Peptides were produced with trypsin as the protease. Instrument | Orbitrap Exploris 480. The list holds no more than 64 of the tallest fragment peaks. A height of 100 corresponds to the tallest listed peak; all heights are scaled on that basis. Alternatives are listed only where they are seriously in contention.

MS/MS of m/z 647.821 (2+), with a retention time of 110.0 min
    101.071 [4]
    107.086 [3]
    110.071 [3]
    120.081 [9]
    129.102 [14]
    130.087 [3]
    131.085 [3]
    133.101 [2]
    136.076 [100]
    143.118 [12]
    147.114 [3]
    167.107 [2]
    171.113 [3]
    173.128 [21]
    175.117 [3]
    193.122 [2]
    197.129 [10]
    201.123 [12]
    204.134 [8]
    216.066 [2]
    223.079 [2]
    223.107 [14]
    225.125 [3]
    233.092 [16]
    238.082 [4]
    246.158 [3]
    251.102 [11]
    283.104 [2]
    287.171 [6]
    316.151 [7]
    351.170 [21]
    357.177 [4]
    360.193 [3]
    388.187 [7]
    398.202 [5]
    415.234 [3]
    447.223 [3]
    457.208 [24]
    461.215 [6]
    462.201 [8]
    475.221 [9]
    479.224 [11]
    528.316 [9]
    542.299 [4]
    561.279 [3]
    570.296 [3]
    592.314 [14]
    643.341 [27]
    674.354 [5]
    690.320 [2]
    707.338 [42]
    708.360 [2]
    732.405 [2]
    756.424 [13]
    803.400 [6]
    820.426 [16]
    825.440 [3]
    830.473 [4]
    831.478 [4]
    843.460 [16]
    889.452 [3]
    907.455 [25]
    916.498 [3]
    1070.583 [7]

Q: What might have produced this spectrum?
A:
1) [Gln->pyro-Glu]-QIYSLDLQM[Oxidation]GK (confident)

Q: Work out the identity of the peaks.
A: 101.071 = immonium Q, 129.102 = y1-H2O, 130.087 = y1-NH3, 136.076 = immonium Y, 147.114 = y1, 173.128 = internal SL-CO, 197.129 = a2, 201.123 = internal SL, 204.134 = y2, 223.107 = internal YS-CO, 225.125 = b2, 233.092 = internal YS-H2O, 251.102 = internal YS, 287.171 = y3-CH4SO, 316.151 = internal SLD, 351.170 = y3, 357.177 = internal DLQ, 360.193 = a3, 388.187 = b3, 447.223 = a4, 457.208 = b4-H2O, 461.215 = y4-H2O, 462.201 = y4-NH3, 475.221 = b4, 479.224 = y4, 528.316 = y5-CH4SO, 570.296 = b5-H2O, 592.314 = y5, 643.341 = y6-CH4SO, 690.320 = y6-NH3, 707.338 = y6, 756.424 = y7-CH4SO, 803.400 = y7-NH3, 820.426 = y7, 843.460 = y8-CH4SO, 889.452 = y8-H2O, 907.455 = y8

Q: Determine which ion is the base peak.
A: It is immonium Y at m/z 136.076: the immonium ion of tyrosine.

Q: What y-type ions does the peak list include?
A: y1, y2, y3, y4, y5, y6, y7 and y8.